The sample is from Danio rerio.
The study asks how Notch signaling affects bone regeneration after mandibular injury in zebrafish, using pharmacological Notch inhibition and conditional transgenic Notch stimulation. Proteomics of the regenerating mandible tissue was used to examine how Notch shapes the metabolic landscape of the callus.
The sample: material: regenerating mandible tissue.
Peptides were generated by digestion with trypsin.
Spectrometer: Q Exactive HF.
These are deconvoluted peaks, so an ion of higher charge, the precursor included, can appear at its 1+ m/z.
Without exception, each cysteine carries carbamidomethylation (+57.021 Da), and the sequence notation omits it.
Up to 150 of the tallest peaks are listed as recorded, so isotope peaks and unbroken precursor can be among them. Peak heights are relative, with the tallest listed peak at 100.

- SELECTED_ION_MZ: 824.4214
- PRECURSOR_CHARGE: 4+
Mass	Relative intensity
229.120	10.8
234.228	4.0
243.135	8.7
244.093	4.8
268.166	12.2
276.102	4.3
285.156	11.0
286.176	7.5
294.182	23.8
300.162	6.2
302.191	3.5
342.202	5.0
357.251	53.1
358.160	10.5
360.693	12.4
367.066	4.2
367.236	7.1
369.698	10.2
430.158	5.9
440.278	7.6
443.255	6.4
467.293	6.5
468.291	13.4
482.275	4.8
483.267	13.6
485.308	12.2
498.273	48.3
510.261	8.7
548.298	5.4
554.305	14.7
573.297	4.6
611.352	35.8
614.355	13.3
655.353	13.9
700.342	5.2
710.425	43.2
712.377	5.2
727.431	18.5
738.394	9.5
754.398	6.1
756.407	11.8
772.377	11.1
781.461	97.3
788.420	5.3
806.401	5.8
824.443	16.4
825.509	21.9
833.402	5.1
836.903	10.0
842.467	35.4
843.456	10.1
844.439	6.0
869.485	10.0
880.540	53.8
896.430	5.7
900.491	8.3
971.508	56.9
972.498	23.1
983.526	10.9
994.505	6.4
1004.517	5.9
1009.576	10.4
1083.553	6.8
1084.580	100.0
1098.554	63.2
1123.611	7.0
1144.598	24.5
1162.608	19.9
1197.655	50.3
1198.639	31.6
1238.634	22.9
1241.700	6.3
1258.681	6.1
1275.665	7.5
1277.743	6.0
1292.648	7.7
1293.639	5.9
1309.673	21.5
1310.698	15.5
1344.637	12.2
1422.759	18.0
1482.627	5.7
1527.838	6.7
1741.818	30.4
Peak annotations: 294.182 (y2), 498.273 (y4), 611.352 (y5), 710.425 (y6), 781.461 (y7), 880.540 (y8), 1009.576 (y9), 1123.611 (y10), 1238.634 (y11), 1309.673 (y12), 1422.759 (y13), 483.267 (b5), 554.305 (b6), 655.353 (b7), 756.407 (b8), 869.485 (b9), 983.526 (b10), 1098.554 (b11), 1344.637 (b13), 772.377 (b15^2), 836.903 (b16^2), 1292.648 (y12-17), 738.394 (b8-18), 369.698 (b8-18^2), 1741.818 (b17-18), 229.120 (EV internal), 244.093 (NE internal), 276.102 (M(+15.99)Q internal), 430.158 (ADNE internal)
Best match: RTGPAATTLNDVM(+15.99)QAESIIADNEVAVIGFFK (0.99)
Mods: oxidation on M13
Bond coverage: 21 of 30
Protein match: Protein disulfide-isomerase (p4hb, A0A0R4IPV5)
Position in protein: 130-160
Observed mass: 3293.656 Da
Stretches of unproven order: R1-A5, V12-M13, Q14-A15, S17-I18, G28-F29, F30-K31